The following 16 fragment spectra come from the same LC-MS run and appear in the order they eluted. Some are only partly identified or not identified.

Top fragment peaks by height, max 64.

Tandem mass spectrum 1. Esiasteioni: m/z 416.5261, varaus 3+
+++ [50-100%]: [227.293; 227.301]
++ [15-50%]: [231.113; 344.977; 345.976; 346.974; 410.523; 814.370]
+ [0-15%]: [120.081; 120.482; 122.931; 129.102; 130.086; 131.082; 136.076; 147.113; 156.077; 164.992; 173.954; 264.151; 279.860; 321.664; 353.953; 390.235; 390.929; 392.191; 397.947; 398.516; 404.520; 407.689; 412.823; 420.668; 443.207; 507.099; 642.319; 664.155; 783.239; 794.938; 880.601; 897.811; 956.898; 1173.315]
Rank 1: QFSAGDN(deam)HSGVK [99%]
Bond coverage: 6 of 11
Labelled peaks: imm(F) = 120.081; y1-H2O = 129.102; y1-NH3 = 130.086; y1 = 147.113; y5^2 = 264.151; y6^2 = 321.664; y4 = 390.235; y8^2 = 407.689; p-H2O^3 = 410.523; b8-H2O^2 = 420.668; y9^2 = 443.207; y6 = 642.319; y8 = 814.370

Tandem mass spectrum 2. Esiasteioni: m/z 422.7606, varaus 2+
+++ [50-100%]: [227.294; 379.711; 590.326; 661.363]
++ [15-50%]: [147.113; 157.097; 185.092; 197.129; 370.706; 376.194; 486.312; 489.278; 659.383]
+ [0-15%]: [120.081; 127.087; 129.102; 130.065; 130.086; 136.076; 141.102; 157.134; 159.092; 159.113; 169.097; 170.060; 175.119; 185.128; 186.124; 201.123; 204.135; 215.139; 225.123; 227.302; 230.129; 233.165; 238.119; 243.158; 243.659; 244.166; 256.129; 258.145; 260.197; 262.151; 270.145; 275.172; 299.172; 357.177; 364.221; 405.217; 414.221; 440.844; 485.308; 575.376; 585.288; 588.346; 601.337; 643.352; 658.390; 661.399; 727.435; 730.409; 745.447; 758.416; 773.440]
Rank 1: VTS(-h2o)TLTIK [30%]
Labelled peaks: y1-H2O = 129.102; y1-NH3 = 130.086; y1 = 147.113; b2 = 201.123; y2 = 260.197; b3 = 270.145; y7-H2O^2 = 364.221; y5 = 575.376; y7-H2O = 727.435; y7 = 745.447

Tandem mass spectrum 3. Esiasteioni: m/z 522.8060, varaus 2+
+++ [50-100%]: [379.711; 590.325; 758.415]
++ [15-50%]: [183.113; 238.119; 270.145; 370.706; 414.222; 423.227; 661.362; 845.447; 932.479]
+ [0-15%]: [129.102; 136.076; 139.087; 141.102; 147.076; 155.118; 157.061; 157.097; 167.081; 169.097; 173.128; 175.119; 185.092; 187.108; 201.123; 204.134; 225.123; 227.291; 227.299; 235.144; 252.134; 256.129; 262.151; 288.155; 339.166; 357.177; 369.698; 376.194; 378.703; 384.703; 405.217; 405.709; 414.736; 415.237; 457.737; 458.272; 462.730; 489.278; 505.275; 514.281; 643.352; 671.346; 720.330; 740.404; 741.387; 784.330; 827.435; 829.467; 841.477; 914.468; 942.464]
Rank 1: no peptide assigned

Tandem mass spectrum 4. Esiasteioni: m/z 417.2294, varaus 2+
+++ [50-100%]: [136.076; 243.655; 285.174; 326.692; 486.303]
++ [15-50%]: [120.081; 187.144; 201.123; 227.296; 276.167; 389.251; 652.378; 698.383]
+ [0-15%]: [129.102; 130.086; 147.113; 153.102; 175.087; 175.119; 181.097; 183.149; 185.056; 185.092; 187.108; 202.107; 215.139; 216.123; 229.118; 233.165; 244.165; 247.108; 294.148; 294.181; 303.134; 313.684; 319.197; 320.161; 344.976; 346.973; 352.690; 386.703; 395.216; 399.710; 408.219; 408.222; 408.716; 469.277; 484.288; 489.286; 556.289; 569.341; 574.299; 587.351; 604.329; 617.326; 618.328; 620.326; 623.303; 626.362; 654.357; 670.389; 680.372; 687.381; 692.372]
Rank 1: YT(-h2o)TPLTR [80%]; alternatively YTT(-h2o)PLTR [10%]
Too few site-determining ions to place the modification firmly.
Labelled peaks for the leading candidate: imm(Y) = 136.076; y1 = 175.119; int. T(-h2o)T = 185.092; int. LT-CO = 187.144; int. LT = 215.139; y4^2 = 243.655; b2 = 247.108; y2 = 276.167; y5-H2O^2 = 285.174; y5^2 = 294.181; a3 = 320.161; y6-H2O^2 = 326.692; y3 = 389.251; p-H2O^2 = 408.222; p-NH3^2 = 408.716; y4-NH3 = 469.277; y4 = 486.303; y5-H2O = 569.341; y5 = 587.351; y6-H2O = 652.378; y6 = 670.389

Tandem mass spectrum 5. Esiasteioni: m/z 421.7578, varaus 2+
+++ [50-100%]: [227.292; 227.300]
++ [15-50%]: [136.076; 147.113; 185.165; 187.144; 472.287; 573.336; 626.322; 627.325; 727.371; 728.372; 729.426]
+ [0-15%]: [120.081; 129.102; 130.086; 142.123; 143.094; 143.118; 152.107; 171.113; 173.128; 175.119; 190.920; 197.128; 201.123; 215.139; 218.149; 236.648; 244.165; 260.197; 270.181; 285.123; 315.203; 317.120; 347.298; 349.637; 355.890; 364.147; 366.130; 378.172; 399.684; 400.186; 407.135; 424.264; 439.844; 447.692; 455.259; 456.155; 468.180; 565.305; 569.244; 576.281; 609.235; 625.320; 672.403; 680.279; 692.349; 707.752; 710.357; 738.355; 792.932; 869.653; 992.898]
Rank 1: LGVTPTVR [99%]
Bond coverage: 5 of 7
Labelled peaks: a2 = 143.118; b2 = 171.113; y1 = 175.119; y4^2 = 236.648; b3 = 270.181; y4-NH3 = 455.259; y4 = 472.287; y5 = 573.336; y6 = 672.403; y7 = 729.426

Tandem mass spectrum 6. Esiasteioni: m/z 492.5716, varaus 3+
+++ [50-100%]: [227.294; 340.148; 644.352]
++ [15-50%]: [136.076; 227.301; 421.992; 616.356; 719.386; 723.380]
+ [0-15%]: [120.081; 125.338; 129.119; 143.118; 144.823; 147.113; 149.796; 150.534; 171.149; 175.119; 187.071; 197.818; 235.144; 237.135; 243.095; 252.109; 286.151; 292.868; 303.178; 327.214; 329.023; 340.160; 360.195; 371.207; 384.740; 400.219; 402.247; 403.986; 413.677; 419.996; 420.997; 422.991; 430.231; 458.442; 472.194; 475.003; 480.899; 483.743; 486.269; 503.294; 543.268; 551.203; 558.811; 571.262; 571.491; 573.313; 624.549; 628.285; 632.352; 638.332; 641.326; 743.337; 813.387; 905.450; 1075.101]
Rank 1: HNYGVGES(-h2o)FTVQR [85%]
Bond coverage: 10 of 12
Labelled peaks: imm(F) = 120.081; imm(Y) = 136.076; y1 = 175.119; b2 = 252.109; y2-NH3 = 286.151; y2 = 303.178; y6^2 = 360.195; y3 = 402.247; b8^2 = 413.677; b4 = 472.194; y4-NH3 = 486.269; y4 = 503.294; a5 = 543.268; b5 = 571.262; b6 = 628.285; y5-H2O = 632.352; y6 = 719.386; y8 = 905.450

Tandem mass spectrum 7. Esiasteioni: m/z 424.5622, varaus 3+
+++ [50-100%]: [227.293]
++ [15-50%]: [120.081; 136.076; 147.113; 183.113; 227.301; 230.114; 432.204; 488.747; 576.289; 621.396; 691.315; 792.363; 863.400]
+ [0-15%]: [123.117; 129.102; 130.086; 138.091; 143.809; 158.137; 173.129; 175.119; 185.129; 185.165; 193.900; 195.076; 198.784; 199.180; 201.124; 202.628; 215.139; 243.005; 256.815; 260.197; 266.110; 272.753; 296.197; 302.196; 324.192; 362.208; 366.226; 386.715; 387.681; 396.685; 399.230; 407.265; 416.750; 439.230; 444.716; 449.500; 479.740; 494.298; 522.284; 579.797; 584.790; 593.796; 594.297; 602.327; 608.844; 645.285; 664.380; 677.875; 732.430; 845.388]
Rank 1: LS(-h2o)IIATDHTYR [75%]
Labelled peaks: imm(Y) = 136.076; y1 = 175.119; b2 = 183.113; b3 = 296.197; y6-H2O^2 = 387.681; y6^2 = 396.685; y7^2 = 432.204; y3 = 439.230; y8-H2O^2 = 479.740; y8^2 = 488.747; y4 = 576.289; y10^2 = 579.797; y5 = 691.315; y6 = 792.363; y7-H2O = 845.388; y7 = 863.400

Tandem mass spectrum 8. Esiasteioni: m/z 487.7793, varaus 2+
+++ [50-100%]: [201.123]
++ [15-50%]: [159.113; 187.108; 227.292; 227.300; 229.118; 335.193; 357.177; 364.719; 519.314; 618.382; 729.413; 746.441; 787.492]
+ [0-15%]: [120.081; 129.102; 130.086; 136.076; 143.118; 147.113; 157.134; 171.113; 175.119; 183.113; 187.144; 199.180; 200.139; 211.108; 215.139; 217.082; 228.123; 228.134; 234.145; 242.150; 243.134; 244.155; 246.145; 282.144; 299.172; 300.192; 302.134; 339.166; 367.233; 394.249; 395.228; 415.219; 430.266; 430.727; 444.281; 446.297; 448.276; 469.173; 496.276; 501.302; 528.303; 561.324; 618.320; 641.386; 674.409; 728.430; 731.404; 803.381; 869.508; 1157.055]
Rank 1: N(deam)LQVALTSK [98%]
Bond coverage: 8 of 8
Labelled peaks: y1-H2O = 129.102; y1-NH3 = 130.086; int. VA-CO = 143.118; y1 = 147.113; int. VA = 171.113; int. LT-CO = 187.144; int. QV-CO = 200.139; a2 = 201.123; b2-H2O = 211.108; int. LT = 215.139; int. QV = 228.134; b2 = 229.118; y2 = 234.145; int. LQ = 242.150; int. QVA = 299.172; y3 = 335.193; b3-H2O = 339.166; b3 = 357.177; y7-H2O^2 = 364.719; y8^2 = 430.266; y4 = 448.276; y5-H2O = 501.302; y5 = 519.314; y6 = 618.382; y7-H2O = 728.430; y7-NH3 = 729.413; y7 = 746.441

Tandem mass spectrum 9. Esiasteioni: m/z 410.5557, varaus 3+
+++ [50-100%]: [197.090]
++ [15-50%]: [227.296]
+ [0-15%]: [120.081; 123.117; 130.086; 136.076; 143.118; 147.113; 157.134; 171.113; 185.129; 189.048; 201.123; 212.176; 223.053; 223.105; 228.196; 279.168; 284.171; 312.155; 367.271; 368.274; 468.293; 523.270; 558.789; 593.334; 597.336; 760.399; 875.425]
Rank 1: LAGLDYELAHK [90%]
Bond coverage: 8 of 10
Labelled peaks: y1-NH3 = 130.086; imm(Y) = 136.076; y1 = 147.113; a2 = 157.134; b2 = 185.129; y2 = 284.171; y4 = 468.293; y9^2 = 523.270; y10^2 = 558.789; y5 = 597.336; y6 = 760.399; y7 = 875.425

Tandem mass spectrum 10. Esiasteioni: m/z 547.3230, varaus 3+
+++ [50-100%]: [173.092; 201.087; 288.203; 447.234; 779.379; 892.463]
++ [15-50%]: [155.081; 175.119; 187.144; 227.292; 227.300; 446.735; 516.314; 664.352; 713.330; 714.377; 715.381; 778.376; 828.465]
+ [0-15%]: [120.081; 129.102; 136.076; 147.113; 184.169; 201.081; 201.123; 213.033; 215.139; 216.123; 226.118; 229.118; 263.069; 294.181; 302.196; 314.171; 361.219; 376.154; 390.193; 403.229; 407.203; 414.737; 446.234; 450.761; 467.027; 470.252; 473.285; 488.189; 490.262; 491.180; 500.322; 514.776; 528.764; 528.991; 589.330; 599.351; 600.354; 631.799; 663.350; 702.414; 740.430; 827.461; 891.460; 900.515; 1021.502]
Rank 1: unknown

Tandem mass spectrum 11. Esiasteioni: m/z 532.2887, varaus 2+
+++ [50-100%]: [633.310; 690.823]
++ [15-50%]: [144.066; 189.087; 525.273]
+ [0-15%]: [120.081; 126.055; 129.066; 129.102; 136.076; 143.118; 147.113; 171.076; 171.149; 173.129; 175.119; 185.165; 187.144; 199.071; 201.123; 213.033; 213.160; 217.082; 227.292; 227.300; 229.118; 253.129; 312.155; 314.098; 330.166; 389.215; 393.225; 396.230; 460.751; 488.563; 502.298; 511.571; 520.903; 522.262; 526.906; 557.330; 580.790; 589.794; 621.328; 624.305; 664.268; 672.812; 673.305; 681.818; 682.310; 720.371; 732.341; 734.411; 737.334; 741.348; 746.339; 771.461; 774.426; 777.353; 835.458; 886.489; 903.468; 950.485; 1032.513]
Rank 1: IDTIVDM(ox)IK [90%]
Bond coverage: 6 of 8
Labelled peaks: y1-H2O = 129.102; y1 = 147.113; a2 = 201.123; b2 = 229.118; b3-H2O = 312.155; b3 = 330.166; y4 = 522.262; y5-CH4SO = 557.330; y5 = 621.328; y6 = 734.411; y7-CH4SO = 771.461; y7 = 835.458; y8-CH4SO = 886.489; y8 = 950.485

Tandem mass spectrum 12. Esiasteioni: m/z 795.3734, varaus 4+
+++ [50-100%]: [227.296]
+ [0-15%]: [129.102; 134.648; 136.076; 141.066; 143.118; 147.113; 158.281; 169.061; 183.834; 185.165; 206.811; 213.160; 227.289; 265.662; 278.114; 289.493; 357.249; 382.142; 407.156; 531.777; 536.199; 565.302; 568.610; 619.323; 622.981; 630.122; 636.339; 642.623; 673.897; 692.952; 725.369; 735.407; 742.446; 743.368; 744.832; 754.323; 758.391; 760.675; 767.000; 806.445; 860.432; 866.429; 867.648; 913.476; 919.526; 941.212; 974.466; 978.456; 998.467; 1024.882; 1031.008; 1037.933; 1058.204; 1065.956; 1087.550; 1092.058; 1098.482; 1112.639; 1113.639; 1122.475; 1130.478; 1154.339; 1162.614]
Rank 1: GQDM(diox)ETEAHQNKLEEMINELAVAM(ox)TAVK [20%]; alternatively GQDMETEAHQNKLEEM(diox)INELAVAM(ox)TAVK [15%]
Too few site-determining ions to place the modification firmly.
Labelled peaks for the leading candidate: y1-H2O = 129.102; y1 = 147.113; b2-NH3 = 169.061; y5 = 565.302; y6 = 636.339; y7 = 735.407; y8-CH4SO = 742.446; y8 = 806.445; y9 = 919.526; y26^3 = 998.467; b18^2 = 1065.956; b19^2 = 1130.478; y11 = 1162.614

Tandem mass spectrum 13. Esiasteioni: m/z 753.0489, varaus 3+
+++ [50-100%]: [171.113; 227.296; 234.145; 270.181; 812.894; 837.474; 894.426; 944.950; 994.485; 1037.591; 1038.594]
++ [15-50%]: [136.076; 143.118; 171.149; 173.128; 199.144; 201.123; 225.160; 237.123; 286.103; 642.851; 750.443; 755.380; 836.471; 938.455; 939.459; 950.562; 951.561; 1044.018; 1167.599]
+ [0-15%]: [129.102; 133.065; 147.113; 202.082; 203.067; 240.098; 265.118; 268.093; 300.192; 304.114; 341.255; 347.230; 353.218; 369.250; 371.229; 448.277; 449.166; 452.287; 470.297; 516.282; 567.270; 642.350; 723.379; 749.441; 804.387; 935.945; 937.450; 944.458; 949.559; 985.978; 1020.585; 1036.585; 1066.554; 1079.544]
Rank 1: VAVVTYN(deam)NEVTTEIRFADSK [95%]; alternatively VAVVTYNN(deam)EVTTEIRFADSK [5%]
Too few site-determining ions to place the modification firmly.
Bond coverage: 13 of 19
Labelled peaks for the leading candidate: y1-H2O = 129.102; imm(Y) = 136.076; a2 = 143.118; y1 = 147.113; b2 = 171.113; int. VV-CO = 171.149; int. VT-CO = 173.128; int. VV = 199.144; int. VT = 201.123; int. DS = 203.067; y2 = 234.145; int. TY-CO = 237.123; int. TY = 265.118; b3 = 270.181; int. VVT = 300.192; a4 = 341.255; b4 = 369.250; int. AVVT = 371.229; b5-H2O = 452.287; b5 = 470.297; y6 = 723.379; y13^2 = 755.380; y14-NH3^2 = 804.387; y14^2 = 812.894; y7 = 836.471; y15^2 = 894.426; y16-H2O^2 = 935.945; y16^2 = 944.950; y17-NH3^2 = 985.978; y17^2 = 994.485; y18^2 = 1044.018; y9 = 1066.554; y19^2 = 1079.544; y10 = 1167.599

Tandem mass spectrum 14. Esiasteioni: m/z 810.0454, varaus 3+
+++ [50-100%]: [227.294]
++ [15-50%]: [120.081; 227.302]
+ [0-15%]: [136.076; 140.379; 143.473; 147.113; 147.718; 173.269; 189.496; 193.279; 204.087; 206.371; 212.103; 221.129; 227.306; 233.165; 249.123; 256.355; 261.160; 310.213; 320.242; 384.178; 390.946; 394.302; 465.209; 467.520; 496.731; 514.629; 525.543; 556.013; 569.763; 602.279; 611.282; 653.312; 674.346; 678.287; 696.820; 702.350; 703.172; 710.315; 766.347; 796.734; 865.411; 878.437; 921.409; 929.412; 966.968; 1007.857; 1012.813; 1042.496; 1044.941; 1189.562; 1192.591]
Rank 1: FISGSM(ox)AGATAQTFIYPM(diox)EVMK [25%]; alternatively FISGSM(ox)AGATAQTFIYPMEVM(diox)K [15%]
Too few site-determining ions to place the modification firmly.
Labelled peaks for the leading candidate: imm(F) = 120.081; imm(Y) = 136.076; y1 = 147.113; a2 = 233.165; b2 = 261.160; y7^2 = 465.209; b7 = 710.315; y6 = 766.347; b10-H2O = 921.409; y7 = 929.412; y8 = 1042.496; y9 = 1189.562

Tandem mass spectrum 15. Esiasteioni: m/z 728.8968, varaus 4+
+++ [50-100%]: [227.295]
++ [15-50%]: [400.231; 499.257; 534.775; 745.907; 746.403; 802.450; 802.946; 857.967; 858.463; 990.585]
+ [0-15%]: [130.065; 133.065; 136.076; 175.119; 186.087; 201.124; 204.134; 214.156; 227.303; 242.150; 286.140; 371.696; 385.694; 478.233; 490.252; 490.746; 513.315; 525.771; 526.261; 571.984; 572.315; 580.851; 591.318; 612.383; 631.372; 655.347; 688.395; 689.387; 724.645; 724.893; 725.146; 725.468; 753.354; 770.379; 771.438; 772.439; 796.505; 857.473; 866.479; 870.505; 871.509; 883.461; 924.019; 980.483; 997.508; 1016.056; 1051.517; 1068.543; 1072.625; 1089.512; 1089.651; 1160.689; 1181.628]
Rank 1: QEDRQLINALQIN(deam)NTAVGHALVLPAGR [80%]; alternatively QEDRQLINALQINN(deam)TAVGHALVLPAGR [10%]
Labelled peaks for the leading candidate: y1 = 175.119; int. NA = 186.087; int. QL-CO = 214.156; int. QL = 242.150; b6^2 = 385.694; y4 = 400.231; b8-H2O^2 = 490.252; b8-NH3^2 = 490.746; b8^2 = 499.257; y5 = 513.315; b9-H2O^2 = 525.771; b9-NH3^2 = 526.261; b9^2 = 534.775; y12^2 = 580.851; b10^2 = 591.318; y6 = 612.383; y13^2 = 631.372; b11^2 = 655.347; y14^2 = 688.395; p-NH3^4 = 724.645; p-NH3^4 13C = 724.893; p-NH3^4 13C2 = 725.146; y7 = 725.468; y15^2 = 745.907; y15^2 13C = 746.403; b6-NH3 = 753.354; b6 = 770.379; y8 = 796.505; y16^2 = 802.450; y16^2 13C = 802.946; y17-H2O^2 = 857.473; y17-NH3^2 = 857.967; y17-NH3^2 13C = 858.463; y17^2 = 866.479; b7 = 883.461; b8-NH3 = 980.483; y10 = 990.585; b8 = 997.508; b9-NH3 = 1051.517; b9 = 1068.543; y11-NH3 = 1072.625; y11 = 1089.651; y12 = 1160.689; b10 = 1181.628

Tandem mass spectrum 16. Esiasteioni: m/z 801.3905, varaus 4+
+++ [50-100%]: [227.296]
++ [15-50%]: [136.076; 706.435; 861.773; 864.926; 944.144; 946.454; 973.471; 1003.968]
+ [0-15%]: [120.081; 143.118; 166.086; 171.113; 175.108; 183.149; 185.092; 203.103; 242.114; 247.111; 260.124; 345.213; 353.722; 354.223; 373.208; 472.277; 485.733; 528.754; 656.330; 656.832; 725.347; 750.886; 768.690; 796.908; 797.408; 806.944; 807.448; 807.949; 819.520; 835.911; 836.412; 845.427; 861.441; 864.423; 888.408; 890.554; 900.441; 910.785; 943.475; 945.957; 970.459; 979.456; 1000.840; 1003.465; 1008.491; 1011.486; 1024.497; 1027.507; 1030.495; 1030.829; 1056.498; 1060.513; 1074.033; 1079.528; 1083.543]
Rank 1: unassigned

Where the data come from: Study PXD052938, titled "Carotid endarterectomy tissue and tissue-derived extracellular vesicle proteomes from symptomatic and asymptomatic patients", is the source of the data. Sampled organism(s): Homo sapiens. Tissue was pulverised and extracted in RIPA buffer. EVs were isolated by collagenase digestion, size exclusion chromatography and density gradient ultracentrifugation. Digestion used the PreOmics iST kit (Lys-C/trypsin). Label-free LC-MS/MS was run on an Orbitrap Exploris 480. The peptides come from proteins digested with trypsin. Tandem mass spectra were obtained on Orbitrap Exploris 480 by means of HCD fragmentation.